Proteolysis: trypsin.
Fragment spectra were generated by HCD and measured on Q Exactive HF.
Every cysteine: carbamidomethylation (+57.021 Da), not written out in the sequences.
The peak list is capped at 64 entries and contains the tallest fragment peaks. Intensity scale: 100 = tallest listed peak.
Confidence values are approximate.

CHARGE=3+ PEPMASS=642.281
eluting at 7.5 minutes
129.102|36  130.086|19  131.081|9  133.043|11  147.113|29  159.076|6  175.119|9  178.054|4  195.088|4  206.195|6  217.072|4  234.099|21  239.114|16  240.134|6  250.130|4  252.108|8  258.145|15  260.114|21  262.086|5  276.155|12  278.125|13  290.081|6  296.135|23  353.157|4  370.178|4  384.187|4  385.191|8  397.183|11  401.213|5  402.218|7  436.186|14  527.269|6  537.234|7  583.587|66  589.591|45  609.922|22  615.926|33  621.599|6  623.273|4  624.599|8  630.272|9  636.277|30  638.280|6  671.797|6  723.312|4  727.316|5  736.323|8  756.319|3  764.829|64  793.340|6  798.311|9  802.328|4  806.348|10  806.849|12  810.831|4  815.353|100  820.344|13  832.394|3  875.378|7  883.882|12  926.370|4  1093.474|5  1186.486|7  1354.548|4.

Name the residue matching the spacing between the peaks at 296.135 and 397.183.
The two peaks differ by 101.048; this matches threonine (T), residue mass 101.048.

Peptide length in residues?
16 amino acid residues.

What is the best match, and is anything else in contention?
GTHTGERPYQCTTCEK
Confidence: 99%

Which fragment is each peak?
y1-H2O 129.102
y1-NH3 130.086
a2 131.081
immonium C(cam) 133.043
y1 147.113
b2 159.076
internal TH 239.114
y2-H2O 258.145
y4-H2O++ 260.114
internal CT 262.086
y2 276.155
b3-H2O 278.125
internal CE 290.081
b3 296.135
b7++ 370.178
b4 397.183
y3 436.186
y4 537.234
y14+++ 589.591
y15+++ 623.273
precursor-H2O+++ 636.277
y5 638.280
y10++ 671.797
y11-H2O++ 727.316
y11++ 736.323
y12-NH3++ 756.319
y12++ 764.829
y6 798.311
y13-H2O++ 806.348
y13-H2O++ isotope 806.849
y13++ 815.353
y14++ 883.882
y7 926.370
y9 1186.486